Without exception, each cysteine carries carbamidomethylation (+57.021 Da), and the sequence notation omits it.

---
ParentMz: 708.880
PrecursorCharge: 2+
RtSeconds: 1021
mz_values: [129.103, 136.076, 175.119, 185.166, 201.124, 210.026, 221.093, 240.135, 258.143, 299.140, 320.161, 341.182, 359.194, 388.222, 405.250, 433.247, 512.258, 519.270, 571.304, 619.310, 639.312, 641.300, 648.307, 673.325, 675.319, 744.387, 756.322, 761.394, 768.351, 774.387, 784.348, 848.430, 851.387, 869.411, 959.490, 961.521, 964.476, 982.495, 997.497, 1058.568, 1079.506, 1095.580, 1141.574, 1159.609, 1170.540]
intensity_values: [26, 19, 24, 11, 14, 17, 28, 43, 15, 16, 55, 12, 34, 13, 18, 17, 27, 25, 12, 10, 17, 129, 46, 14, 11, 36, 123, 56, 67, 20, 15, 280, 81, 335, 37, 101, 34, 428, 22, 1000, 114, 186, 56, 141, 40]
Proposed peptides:
  EKTPLSLECLAR | 0.99
PTMs: only the fixed ones; Molecular formula: C60H105N17O20S; Theoretical neutral mass: 1415.7443 Da; Source protein: Uncharacterized protein (BN1205_031710, B9QND3); Protein positions: 1339-1350; Taxon: Toxoplasma gondii; Precursor neutral mass: 1415.745 Da
Peak labels: 175.119 (y1) | 201.124 (int. LS) | 240.135 (b2-H2O) | 258.143 (b2) | 341.182 (b3-H2O) | 359.194 (b3) | 519.270 (y4) | 571.304 (y10-H2O++) | 648.307 (y5) | 761.394 (y6) | 848.430 (y7) | 961.521 (y8) | 1058.568 (y9) | 1159.609 (y10)

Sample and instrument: Species in the dataset: Toxoplasma gondii RH and Toxoplasma gondii PRU. Proteins were cut into peptides with trypsin.